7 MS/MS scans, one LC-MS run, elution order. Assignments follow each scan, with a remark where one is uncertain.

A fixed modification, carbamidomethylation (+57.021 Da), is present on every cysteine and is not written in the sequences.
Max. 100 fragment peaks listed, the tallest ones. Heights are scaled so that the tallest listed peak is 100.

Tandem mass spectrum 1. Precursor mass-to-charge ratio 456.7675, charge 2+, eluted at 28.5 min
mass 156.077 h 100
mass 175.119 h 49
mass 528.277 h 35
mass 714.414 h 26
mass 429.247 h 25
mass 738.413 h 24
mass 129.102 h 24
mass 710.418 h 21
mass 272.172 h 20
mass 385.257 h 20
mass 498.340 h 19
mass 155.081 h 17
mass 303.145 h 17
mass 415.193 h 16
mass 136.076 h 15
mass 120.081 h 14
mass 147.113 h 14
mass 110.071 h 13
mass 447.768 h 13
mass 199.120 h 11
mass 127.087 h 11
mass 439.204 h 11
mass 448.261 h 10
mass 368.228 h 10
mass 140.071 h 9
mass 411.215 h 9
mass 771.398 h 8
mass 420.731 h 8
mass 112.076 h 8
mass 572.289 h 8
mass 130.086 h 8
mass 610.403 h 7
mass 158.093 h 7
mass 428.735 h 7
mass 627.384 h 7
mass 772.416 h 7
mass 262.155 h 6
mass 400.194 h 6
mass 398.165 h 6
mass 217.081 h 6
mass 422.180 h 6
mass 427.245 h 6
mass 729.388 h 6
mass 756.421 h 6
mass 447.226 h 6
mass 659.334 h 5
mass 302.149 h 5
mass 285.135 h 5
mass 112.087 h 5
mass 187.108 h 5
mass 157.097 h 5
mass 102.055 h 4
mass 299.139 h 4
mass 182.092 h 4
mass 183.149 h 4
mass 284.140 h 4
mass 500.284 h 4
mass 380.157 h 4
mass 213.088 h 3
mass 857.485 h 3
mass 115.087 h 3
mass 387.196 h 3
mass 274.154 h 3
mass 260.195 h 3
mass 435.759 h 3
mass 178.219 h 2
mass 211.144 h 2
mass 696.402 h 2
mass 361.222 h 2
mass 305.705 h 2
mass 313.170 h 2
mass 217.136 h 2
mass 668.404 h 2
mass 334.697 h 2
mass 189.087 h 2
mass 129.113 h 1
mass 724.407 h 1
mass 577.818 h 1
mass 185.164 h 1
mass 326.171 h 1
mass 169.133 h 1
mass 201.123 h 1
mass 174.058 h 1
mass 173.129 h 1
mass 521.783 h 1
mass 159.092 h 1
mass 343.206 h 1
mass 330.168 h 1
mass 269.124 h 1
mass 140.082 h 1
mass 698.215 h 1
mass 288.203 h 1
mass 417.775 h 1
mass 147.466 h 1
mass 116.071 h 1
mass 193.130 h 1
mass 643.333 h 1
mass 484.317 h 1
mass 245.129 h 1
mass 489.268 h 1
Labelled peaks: {"y1+": 175.119, "y2+": 288.203, "y3+": 385.257, "y4+": 498.340, "y5+": 627.384, "y6+": 714.414, "b1+": 199.120, "b3+": 415.193, "b4+": 528.277, "b5++": 313.170, "b6+": 738.413, "y1-NH3+": 158.093, "y3-NH3+": 368.228, "y6-H2O+": 696.402, "b2-NH3+": 269.124, "b3-NH3+": 398.165, "a3+": 387.196, "a4+": 500.284, "a6+": 710.418, "int(SEL)": 330.168, "E immonium": 102.055, "R-NH3 immonium": 112.087, "R immonium": 129.113}
Proposed peptide: (+42.01)-RSELPLR 0.45 / (+42.01)-RSELPIR 0.45
These differ only by I and L, which have the same mass.

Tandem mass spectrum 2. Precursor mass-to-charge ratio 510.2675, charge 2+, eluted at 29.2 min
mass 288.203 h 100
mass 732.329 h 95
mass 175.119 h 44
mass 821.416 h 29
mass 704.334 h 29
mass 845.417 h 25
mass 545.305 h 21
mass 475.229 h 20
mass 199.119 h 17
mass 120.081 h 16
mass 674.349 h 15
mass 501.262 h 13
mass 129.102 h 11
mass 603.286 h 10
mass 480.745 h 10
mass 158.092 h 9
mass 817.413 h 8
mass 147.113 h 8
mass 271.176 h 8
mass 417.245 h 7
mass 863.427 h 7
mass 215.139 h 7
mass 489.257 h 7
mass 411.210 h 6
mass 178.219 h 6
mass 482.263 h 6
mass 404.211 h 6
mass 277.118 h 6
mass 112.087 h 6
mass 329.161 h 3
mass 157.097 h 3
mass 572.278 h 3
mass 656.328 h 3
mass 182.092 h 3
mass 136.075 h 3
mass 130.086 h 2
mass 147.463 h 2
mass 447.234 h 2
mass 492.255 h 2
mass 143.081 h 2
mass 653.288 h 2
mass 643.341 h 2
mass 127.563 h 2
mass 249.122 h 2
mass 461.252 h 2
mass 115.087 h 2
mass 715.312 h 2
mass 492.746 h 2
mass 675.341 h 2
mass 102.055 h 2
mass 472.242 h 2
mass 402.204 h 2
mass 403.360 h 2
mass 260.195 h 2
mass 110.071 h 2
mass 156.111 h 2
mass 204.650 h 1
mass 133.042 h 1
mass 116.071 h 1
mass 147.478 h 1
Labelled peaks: {"y1+": 175.119, "y2+": 288.203, "y3+": 417.245, "y4+": 545.305, "y5+": 674.349, "y6+": 821.416, "y6++": 411.210, "b1+": 199.119, "b3+": 475.229, "b4+": 603.286, "b5+": 732.329, "b6+": 845.417, "y1-NH3+": 158.092, "y2-NH3+": 271.176, "y6-H2O++": 402.204, "b2-NH3+": 329.161, "a3+": 447.234, "a5+": 704.334, "precursor-H2O++": 501.262, "int(FE-CO)": 249.122, "int(FE)": 277.118, "E immonium": 102.055, "R-NH3 immonium": 112.087, "F immonium": 120.081}
Proposed peptide: (+42.01)-RFEQELR 0.85
Formula: C44H70N14O14
Explained intensity: 79%

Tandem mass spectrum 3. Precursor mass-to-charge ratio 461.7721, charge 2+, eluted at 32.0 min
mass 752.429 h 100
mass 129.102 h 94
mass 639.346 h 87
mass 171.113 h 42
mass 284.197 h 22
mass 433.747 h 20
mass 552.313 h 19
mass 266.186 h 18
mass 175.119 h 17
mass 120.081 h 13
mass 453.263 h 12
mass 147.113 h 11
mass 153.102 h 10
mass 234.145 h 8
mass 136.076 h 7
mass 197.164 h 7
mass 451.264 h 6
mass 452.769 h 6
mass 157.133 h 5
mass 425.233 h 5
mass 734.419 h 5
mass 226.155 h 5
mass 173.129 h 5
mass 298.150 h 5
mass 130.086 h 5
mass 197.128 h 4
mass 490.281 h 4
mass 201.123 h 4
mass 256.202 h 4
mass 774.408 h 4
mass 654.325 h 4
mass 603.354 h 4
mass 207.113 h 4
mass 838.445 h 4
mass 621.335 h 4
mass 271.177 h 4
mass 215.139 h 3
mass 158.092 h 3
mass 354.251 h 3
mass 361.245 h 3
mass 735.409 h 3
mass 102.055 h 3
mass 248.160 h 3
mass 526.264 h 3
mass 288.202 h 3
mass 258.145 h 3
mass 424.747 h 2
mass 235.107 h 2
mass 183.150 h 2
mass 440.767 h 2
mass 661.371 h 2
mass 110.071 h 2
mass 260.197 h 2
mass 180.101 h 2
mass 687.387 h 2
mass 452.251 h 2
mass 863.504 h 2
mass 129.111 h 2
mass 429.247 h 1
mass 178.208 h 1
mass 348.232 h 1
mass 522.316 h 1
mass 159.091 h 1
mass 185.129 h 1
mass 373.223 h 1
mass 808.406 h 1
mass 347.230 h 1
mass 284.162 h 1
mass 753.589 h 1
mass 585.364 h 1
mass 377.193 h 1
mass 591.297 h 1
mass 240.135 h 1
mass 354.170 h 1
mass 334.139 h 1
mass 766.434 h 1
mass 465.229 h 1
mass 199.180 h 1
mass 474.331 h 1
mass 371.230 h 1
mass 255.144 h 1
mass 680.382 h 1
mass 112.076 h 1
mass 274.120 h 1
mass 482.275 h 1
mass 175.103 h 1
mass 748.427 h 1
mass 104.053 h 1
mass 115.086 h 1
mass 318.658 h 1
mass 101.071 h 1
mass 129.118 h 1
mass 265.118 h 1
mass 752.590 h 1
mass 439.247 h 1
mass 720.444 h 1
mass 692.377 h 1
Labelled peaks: {"y1+": 175.119, "y2+": 288.202, "y3+": 451.264, "y4+": 552.313, "y5+": 639.346, "y6+": 752.429, "b1+": 171.113, "b2+": 284.197, "b3+": 371.230, "b6+": 748.427, "y1-NH3+": 158.092, "y2-NH3+": 271.177, "y5-H2O+": 621.335, "y6-H2O+": 734.419, "y6-NH3+": 735.409, "b2-H2O+": 266.186, "a2+": 256.202, "precursor-H2O++": 452.769, "int(LS-CO)": 173.129, "int(LS)": 201.123, "int(TY)": 265.118, "Y immonium": 136.076}
Proposed peptide: (+42.01)-KLSTYIR 0.90
Formula: C42H71N11O12
Explained intensity: 54%

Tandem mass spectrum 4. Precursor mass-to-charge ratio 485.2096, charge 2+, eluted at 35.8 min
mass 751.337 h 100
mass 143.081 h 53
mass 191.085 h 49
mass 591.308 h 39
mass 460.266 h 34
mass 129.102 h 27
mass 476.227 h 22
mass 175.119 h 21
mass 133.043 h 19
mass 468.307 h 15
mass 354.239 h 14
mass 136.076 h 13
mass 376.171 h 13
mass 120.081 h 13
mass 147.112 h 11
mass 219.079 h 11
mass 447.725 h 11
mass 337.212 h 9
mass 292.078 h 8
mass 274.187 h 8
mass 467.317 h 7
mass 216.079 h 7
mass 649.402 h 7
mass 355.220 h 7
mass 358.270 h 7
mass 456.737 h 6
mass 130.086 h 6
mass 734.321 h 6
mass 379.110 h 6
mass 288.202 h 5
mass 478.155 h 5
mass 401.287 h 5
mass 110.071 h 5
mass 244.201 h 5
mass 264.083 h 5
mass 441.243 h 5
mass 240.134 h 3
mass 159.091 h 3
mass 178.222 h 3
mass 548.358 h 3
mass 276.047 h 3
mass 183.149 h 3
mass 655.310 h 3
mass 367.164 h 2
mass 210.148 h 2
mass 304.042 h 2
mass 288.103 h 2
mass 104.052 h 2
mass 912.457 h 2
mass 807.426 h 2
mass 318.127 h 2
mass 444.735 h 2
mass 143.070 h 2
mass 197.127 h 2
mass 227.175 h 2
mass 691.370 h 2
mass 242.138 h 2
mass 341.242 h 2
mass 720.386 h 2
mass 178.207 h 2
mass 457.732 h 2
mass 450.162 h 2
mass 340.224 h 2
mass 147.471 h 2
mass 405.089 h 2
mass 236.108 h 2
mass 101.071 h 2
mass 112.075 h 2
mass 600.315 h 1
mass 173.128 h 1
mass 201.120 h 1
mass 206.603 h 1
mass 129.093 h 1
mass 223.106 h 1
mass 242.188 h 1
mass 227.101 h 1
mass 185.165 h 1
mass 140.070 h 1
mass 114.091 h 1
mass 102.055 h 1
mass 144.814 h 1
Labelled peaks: {"y1+": 175.119, "y2+": 274.187, "y3+": 460.266, "y4+": 591.308, "y5+": 751.337, "y5++": 376.171, "b2+": 219.079, "b3+": 379.110, "a2+": 191.085, "int(MC-CO)": 264.083, "int(MC)": 292.078, "int(MW)": 318.127, "int(CMW)": 478.155, "M immonium": 104.052, "C(cam) immonium": 133.043, "W immonium": 159.091}
Proposed peptide: SMCMWVR 0.98
Formula: C40H64N12O10S3
Explained intensity: 49%

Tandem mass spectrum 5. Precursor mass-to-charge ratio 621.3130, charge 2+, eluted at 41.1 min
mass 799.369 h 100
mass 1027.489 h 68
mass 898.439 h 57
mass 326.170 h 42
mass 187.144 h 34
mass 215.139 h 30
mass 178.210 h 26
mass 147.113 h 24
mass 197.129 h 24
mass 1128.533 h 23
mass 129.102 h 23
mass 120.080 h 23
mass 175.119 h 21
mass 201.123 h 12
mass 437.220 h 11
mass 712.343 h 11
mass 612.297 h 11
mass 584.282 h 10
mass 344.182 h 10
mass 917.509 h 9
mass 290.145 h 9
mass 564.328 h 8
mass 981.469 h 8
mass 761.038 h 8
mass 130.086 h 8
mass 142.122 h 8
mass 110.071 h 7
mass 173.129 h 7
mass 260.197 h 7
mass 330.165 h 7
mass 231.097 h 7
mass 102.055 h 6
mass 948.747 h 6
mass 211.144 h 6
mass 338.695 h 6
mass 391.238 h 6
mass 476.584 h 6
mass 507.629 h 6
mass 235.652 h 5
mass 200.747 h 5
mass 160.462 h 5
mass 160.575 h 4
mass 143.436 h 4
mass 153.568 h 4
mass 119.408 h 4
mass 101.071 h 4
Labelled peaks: {"y2+": 290.145, "y3+": 437.220, "y4+": 584.282, "y5+": 712.343, "y6+": 799.369, "y7+": 898.439, "y8+": 1027.489, "y9+": 1128.533, "b2+": 215.139, "b3+": 344.182, "b2-H2O+": 197.129, "b3-H2O+": 326.170, "a2+": 187.144, "precursor-H2O++": 612.297, "int(TE)": 231.097, "int(TEV)": 330.165, "Q immonium": 101.071, "E immonium": 102.055, "F immonium": 120.080}
Proposed peptide: LTEVSQFFRD 0.99
Formula: C56H84N14O18
Explained intensity: 67%

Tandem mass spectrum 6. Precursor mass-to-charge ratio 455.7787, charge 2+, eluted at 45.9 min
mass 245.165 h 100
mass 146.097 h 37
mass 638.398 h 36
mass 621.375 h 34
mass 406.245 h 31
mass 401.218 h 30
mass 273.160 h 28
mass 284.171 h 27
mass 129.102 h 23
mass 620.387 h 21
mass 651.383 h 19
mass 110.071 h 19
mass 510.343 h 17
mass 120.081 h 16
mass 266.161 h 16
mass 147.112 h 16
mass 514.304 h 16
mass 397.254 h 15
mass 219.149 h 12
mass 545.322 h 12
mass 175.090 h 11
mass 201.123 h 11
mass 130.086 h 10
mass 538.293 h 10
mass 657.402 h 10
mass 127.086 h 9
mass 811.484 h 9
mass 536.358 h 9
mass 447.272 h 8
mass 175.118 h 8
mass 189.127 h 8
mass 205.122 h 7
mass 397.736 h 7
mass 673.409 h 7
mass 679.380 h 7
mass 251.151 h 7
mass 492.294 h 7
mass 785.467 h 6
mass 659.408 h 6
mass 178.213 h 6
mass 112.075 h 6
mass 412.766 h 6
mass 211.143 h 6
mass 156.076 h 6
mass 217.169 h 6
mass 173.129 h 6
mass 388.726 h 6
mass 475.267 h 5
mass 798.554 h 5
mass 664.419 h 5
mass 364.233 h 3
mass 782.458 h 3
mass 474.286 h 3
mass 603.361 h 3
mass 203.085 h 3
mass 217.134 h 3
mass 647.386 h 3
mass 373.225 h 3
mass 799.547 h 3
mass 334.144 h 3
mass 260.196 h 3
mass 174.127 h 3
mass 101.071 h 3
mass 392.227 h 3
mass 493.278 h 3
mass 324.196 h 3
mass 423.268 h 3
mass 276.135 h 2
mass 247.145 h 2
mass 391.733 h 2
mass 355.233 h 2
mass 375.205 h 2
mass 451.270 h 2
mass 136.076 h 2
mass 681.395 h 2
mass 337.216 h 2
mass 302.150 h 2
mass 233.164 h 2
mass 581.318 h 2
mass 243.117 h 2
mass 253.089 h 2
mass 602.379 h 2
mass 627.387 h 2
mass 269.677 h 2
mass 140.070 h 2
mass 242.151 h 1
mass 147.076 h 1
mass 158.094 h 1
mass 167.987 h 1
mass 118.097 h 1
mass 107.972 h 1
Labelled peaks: {"y1+": 147.112, "y2+": 284.171, "y3+": 397.254, "y4+": 510.343, "y5+": 638.398, "y6+": 785.467, "b2+": 273.160, "b3+": 401.218, "b4+": 514.304, "b5+": 627.387, "y1-H2O+": 129.102, "y1-NH3+": 130.086, "y2-H2O+": 266.161, "y5-NH3+": 621.375, "a2+": 245.165, "a3+": 373.225, "precursor-NH3++": 447.272, "int(QL)": 242.151, "int(LH)": 251.151, "int(FQ)": 276.135, "int(QLL)": 355.233, "int(LLH)": 364.233, "int(QLLH)": 492.294, "Q immonium": 101.071, "H immonium": 110.071, "F immonium": 120.081}
Proposed peptide: (+26.02)-VFQLLHK 0.40 / (+26.02)-VFQLIHK 0.40
These differ only by I and L, which have the same mass.

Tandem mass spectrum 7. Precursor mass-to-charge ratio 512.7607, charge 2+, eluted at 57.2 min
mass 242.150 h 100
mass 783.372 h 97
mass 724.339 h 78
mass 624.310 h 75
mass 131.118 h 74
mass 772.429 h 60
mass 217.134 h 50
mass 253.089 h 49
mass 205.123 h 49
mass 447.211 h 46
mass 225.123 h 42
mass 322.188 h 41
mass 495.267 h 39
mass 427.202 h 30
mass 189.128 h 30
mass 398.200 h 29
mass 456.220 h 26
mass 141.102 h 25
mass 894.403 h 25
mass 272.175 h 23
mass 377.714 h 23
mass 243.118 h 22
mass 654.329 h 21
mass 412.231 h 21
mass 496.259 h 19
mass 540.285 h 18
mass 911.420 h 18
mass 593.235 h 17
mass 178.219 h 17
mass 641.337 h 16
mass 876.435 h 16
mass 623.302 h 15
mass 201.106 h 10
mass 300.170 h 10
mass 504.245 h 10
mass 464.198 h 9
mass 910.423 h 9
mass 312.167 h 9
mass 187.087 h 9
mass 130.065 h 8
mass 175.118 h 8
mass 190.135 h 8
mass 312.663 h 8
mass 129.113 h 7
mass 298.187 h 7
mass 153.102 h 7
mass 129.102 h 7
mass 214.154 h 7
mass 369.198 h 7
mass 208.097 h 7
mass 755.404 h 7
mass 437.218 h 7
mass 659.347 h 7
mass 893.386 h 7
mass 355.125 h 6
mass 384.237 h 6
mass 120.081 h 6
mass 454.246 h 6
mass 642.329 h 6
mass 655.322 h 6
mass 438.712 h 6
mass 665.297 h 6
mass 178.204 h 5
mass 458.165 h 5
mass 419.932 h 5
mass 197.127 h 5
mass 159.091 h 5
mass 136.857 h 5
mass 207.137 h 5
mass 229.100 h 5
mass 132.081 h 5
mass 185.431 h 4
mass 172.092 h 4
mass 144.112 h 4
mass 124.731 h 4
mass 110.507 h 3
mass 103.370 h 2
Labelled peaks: {"y1+": 175.118, "y2+": 322.188, "y3+": 437.218, "y4+": 623.302, "y5+": 724.339, "y6+": 910.423, "b2+": 300.170, "y6-NH3+": 893.386, "a2+": 272.175, "F immonium": 120.081, "R immonium": 129.113, "W immonium": 159.091, "y4+ M+1": 624.310, "y6+ M+1": 911.420}
Proposed peptide: LWTWDFR via the M+1 peak 0.90
Formula: C51H66N12O11
Explained intensity: 21%

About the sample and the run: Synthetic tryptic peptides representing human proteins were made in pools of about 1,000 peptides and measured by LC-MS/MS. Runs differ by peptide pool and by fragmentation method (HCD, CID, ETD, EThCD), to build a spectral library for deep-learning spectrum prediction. Conditions of this sample: run type: standard; material: synthetic tryptic peptide pool. MS/MS on Orbitrap Fusion ETD, fragmentation by HCD. These are synthetic peptides, not a digest.